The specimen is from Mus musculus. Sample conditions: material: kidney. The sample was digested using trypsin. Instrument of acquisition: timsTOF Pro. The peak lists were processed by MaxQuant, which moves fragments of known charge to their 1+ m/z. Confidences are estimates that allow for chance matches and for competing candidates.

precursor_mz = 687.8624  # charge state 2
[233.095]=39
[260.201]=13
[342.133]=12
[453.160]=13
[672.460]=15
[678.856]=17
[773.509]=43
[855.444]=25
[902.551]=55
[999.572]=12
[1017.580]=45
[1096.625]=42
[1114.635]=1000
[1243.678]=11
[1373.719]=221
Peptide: MEPDETVK(hib)VLK - 85%
Formula: C60H103N13O21S; Calculated mass: 1373.7112 Da; Precursor mass error: -0.7 ppm; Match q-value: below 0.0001; Measured neutral mass: 1373.710 Da; Order not fixed by the main ion series: V7-V9, L10-K11
Assigned peaks: {"y2": 260.201, "y5": 672.460, "y6": 773.509, "y7": 902.551, "y8": 1017.580, "y9": 1114.635, "y10": 1243.678, "y8-H2O": 999.572, "y9-H2O": 1096.625, "a2": 233.095, "parent-H2O++": 678.856}